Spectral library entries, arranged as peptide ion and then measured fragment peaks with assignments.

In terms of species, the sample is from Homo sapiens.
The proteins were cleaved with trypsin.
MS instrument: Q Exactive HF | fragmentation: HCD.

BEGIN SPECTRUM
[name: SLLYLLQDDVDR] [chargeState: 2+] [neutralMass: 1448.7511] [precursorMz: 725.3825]
m/z & Relative & Ion \\
120.081 & 0.42 &  \\
121.728 & 0.14 &  \\
129.054 & 0.13 &  \\
129.103 & 0.24 &  \\
136.076 & 0.55 & imm. Y \\
138.325 & 0.14 &  \\
149.045 & 0.20 &  \\
157.931 & 0.15 &  \\
161.163 & 0.13 &  \\
163.112 & 0.18 &  \\
173.129 & 0.46 & a2 \\
175.119 & 0.40 & y1 \\
197.128 & 0.15 &  \\
201.123 & 0.55 & b2 \\
230.114 & 0.18 &  \\
239.106 & 0.78 &  \\
240.573 & 0.13 &  \\
265.723 & 0.14 &  \\
277.155 & 0.23 &  \\
299.062 & 0.29 &  \\
301.188 & 0.16 &  \\
314.186 & 0.18 &  \\
314.208 & 0.20 & b3 \\
419.222 & 0.23 &  \\
429.091 & 0.19 &  \\
523.173 & 0.39 &  \\
523.224 & 1.00 &  \\
602.169 & 0.15 &  \\
619.269 & 0.21 & y5 \\
631.687 & 0.18 &  \\
703.882 & 0.21 &  \\
747.325 & 0.28 & y6 \\
839.353 & 0.17 &  \\
860.411 & 0.49 & y7 \\
973.496 & 0.52 & y8 \\
984.439 & 0.15 &  \\
1136.565 & 0.36 & y9 \\
END SPECTRUM
Est. probability: 0.99

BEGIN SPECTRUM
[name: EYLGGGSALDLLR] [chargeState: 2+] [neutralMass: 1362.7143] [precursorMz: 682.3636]
m/z & Relative & Ion \\
120.081 & 0.24 &  \\
130.086 & 0.09 &  \\
133.061 & 0.08 &  \\
136.076 & 0.41 & imm. Y \\
143.118 & 0.08 & int. LG-CO \\
144.077 & 0.12 &  \\
147.113 & 0.15 &  \\
163.112 & 0.06 &  \\
171.112 & 0.09 & int. LG \\
175.119 & 0.19 & y1 \\
183.113 & 0.06 &  \\
197.129 & 0.08 &  \\
199.181 & 0.07 &  \\
215.139 & 0.08 &  \\
239.106 & 0.30 &  \\
247.108 & 0.15 &  \\
249.160 & 0.08 &  \\
255.109 & 0.16 &  \\
265.118 & 0.85 & a2 \\
275.102 & 0.10 & b2-H2O \\
283.085 & 0.08 &  \\
293.112 & 0.39 & b2 \\
301.096 & 0.11 &  \\
360.192 & 0.06 &  \\
401.288 & 0.21 & y3 \\
439.163 & 0.07 &  \\
483.187 & 0.33 &  \\
516.314 & 0.07 & y4 \\
602.255 & 0.17 &  \\
608.631 & 0.06 &  \\
629.399 & 0.12 & y5 \\
700.440 & 0.12 & y6 \\
701.357 & 0.09 &  \\
787.469 & 0.11 & y7 \\
844.488 & 0.17 & y8 \\
864.416 & 0.07 &  \\
901.511 & 0.29 & y9 \\
958.533 & 1.00 & y10 \\
997.462 & 0.08 &  \\
1071.610 & 0.34 & y11 \\
END SPECTRUM
Est. probability: 0.99

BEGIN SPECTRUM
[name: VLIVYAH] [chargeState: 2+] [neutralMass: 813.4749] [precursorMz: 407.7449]
m/z & Relative & Ion \\
120.081 & 0.55 &  \\
129.102 & 0.24 &  \\
130.086 & 0.29 &  \\
133.101 & 0.04 &  \\
136.075 & 0.13 & imm. Y \\
143.118 & 0.06 &  \\
147.113 & 0.83 &  \\
156.077 & 0.50 & y1 \\
157.134 & 0.06 &  \\
165.054 & 0.04 &  \\
169.134 & 0.04 &  \\
180.102 & 0.04 &  \\
182.081 & 0.08 &  \\
185.165 & 0.41 & a2 \\
189.123 & 0.05 &  \\
197.129 & 0.04 &  \\
199.181 & 0.07 &  \\
205.097 & 0.05 &  \\
213.159 & 0.18 & b2 \\
219.112 & 0.06 &  \\
221.078 & 0.05 &  \\
227.113 & 0.23 & y2 \\
233.165 & 0.70 &  \\
237.123 & 0.04 &  \\
239.090 & 0.06 &  \\
239.106 & 1.00 &  \\
241.102 & 0.10 &  \\
255.054 & 0.04 &  \\
257.087 & 0.06 &  \\
260.196 & 0.16 &  \\
261.160 & 0.12 &  \\
263.139 & 0.07 &  \\
338.146 & 0.04 &  \\
376.222 & 0.06 & int. IVY \\
389.123 & 0.05 &  \\
390.120 & 0.05 &  \\
390.177 & 0.12 & y3 \\
489.246 & 0.09 & y4 \\
602.331 & 0.08 & y5 \\
702.442 & 0.04 &  \\
END SPECTRUM
Est. probability: 0.98

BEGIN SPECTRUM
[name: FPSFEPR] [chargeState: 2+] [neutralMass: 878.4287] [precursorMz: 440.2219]
m/z & Relative & Ion \\
120.081 & 1.00 & imm. F \\
129.102 & 0.17 &  \\
130.086 & 0.14 &  \\
136.076 & 0.12 &  \\
143.118 & 0.11 &  \\
157.097 & 0.11 &  \\
159.092 & 0.14 &  \\
170.060 & 0.15 &  \\
175.119 & 0.14 & y1 \\
183.101 & 0.11 &  \\
183.149 & 0.16 &  \\
185.092 & 0.15 &  \\
201.123 & 0.16 &  \\
211.143 & 0.15 &  \\
227.059 & 0.47 &  \\
236.060 & 0.17 &  \\
239.106 & 0.58 &  \\
243.032 & 0.11 &  \\
243.091 & 0.11 &  \\
244.166 & 0.25 &  \\
245.127 & 0.11 & b2 \\
255.145 & 0.15 & y2-NH3 \\
269.069 & 0.45 &  \\
272.172 & 0.51 & y2 \\
273.091 & 0.14 &  \\
281.086 & 0.11 &  \\
285.042 & 0.11 &  \\
287.080 & 0.21 &  \\
297.065 & 0.13 &  \\
301.086 & 0.15 &  \\
331.198 & 0.11 &  \\
356.224 & 0.22 &  \\
366.687 & 0.24 & y6++ \\
381.122 & 0.37 &  \\
501.303 & 0.19 &  \\
548.284 & 0.20 & y4 \\
614.388 & 0.24 &  \\
635.316 & 0.88 & y5 \\
732.375 & 0.17 & y6 \\
768.462 & 0.29 &  \\
END SPECTRUM
Est. probability: 0.98